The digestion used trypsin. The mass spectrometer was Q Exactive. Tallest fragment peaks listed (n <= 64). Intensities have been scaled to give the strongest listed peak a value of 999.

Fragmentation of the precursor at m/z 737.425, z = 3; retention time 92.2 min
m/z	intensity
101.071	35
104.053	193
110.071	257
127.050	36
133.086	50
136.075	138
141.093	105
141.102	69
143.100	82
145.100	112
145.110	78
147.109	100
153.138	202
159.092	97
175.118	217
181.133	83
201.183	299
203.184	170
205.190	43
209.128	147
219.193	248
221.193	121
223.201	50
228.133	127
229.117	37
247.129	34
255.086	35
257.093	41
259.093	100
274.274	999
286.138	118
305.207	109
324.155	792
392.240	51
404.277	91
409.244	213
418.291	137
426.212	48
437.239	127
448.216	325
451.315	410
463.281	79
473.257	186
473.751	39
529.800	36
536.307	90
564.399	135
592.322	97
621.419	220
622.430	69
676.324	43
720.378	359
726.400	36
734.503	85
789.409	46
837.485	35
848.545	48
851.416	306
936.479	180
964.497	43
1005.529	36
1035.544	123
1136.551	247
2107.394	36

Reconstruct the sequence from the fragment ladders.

With m/z 737.425 and charge 3+, the precursor has a neutral mass of 2209.253 Da.

y series, read from the C-terminus, starting from water plus a proton (19.018):
y1 451.315: +432.297 = K(+304.21)
y2 564.399: +113.084 = L/I
y3 621.419: +57.020 = G
y4 734.503: +113.084 = L/I
y5 848.545: +114.042 = N
Beyond the last y ion, up to the whole peptide (MH+): 1361.72 = a gap, not read here

Stepping through the b ions from the N-terminus, beginning from a proton (1.007):
b1 392.240: +391.233 = S with the terminal +304.21
b2 463.281: +71.041 = A
b3 592.322: +129.041 = E
b4 720.378: +128.056 = Q
b5 851.416: +131.038 = M
b6 964.497: +113.081 = L/I
b8 1136.551: +172.054 = a gap that fits D + G (order open)

Between the cleavages of b 1136.551 and y 848.545, by the precursor mass: 226.17 = a mass that would fit L/I + L/I

So far the sequence reads (+304.21)-SAEQML<gap 172.054><gap 226.17>NLGLK(+304.21), with masses in place of the unread parts. Mass does not tell L from I, so L stands for either.

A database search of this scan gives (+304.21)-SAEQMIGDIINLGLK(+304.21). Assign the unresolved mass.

GD weighs 172.048, for the gap of 172.054.
II weighs 226.168, for the gap of 226.17.
Peptide mass: 2209.260 Da (calculated).

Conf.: secure, 99%
Ion assignments: Imm-Q 101.071, Imm-M 104.053, internal-IGD 286.138, b1 392.240, y1 451.315, b2 463.281, y2 564.399, b3 592.322, y3 621.419, b4 720.378, y4 734.503, y5 848.545, b5 851.416, b6 964.497, b8 1136.551